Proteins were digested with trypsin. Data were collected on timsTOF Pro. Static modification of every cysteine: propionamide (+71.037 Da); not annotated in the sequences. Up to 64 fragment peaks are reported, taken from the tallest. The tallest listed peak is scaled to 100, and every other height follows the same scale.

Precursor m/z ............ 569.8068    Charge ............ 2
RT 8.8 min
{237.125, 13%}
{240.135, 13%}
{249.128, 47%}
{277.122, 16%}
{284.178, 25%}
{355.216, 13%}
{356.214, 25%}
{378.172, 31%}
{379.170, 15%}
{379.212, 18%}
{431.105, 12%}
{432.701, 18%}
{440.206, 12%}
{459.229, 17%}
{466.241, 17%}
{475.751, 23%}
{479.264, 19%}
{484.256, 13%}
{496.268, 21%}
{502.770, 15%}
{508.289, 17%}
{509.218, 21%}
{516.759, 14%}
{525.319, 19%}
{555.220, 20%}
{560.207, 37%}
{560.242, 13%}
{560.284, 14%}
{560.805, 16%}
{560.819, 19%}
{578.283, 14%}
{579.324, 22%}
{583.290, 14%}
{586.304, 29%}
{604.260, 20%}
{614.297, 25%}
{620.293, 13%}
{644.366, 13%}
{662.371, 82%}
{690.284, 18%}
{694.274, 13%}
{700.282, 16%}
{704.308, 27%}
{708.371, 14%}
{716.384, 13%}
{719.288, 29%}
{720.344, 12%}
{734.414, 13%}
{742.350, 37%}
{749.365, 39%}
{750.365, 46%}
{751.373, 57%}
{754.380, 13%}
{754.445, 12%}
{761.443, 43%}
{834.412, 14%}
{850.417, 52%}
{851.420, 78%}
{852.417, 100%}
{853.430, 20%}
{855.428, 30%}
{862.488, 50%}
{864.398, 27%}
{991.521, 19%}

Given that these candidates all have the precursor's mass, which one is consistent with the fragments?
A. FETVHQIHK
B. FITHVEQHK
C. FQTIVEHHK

(A)
Matched b and y fragment ions: 11 for A, 3 for B and 3 for C.

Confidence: 99%
Matched peaks: 249.128 = a2, 277.122 = b2, 378.172 = b3, 459.229 = b4-H2O, 466.241 = int TVHQ, 496.268 = y8^2, 508.289 = y4-NH3, 525.319 = y4, 560.805 = prec-H2O^2, 614.297 = b5, 662.371 = y5, 742.350 = b6, 761.443 = y6, 855.428 = b7, 862.488 = y7, 991.521 = y8